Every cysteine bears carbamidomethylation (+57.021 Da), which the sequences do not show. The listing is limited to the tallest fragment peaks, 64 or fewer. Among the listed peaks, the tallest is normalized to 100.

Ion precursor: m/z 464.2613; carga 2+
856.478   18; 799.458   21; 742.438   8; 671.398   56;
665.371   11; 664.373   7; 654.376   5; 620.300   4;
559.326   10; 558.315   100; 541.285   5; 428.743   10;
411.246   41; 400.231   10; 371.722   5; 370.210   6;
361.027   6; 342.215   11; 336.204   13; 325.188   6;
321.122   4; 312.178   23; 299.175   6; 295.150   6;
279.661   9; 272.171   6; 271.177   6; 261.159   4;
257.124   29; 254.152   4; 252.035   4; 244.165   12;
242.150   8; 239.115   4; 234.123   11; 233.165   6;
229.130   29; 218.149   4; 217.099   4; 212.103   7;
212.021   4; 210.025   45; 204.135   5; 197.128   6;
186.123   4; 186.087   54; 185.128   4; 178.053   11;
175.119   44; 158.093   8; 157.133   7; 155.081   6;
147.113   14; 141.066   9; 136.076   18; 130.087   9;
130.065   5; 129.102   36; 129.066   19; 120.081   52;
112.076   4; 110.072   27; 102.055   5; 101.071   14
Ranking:
1) AGGALFVHR (confidence 0.99)
PTMs: none
Chemical formula: C42H66N14O10
Calculated monoisotopic mass: 926.5086 Da
Intensity explained: 69%
Backbone bonds with an ion: 8 of 8
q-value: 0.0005
Specificity: one end was not made by the enzyme
Stretches of unproven order: none
Interpreted peaks:
- y1, 175.12
- y2, 312.18
- y3, 411.25
- y4, 558.32
- y4 2+, 279.66
- y5, 671.40
- y5 2+, 336.20
- y6, 742.44
- y6 2+, 371.72
- y7, 799.46
- y7 2+, 400.23
- y8, 856.48
- y8 2+, 428.74
- b2, 129.07
- b3, 186.09
- b4, 257.12
- b5, 370.21
- y2-NH3, 295.15
- y4-NH3, 541.29
- y5-NH3, 654.38
- b4-H2O, 239.12
- a2, 101.07
- a3, 158.09
- a4, 229.13
- a5, 342.22
- AL-CO internal, 157.13
- AL internal, 185.13
- LF-CO internal, 233.17
- GAL internal, 242.15
- LF internal, 261.16
- immonium H, 110.07
- immonium F, 120.08

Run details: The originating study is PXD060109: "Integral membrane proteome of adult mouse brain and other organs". This one is from Mus musculus. The sample: genotype: wild type; material: heart; extract: integral membrane fraction (carbonate-extracted); time: adult. For digestion, trypsin was used.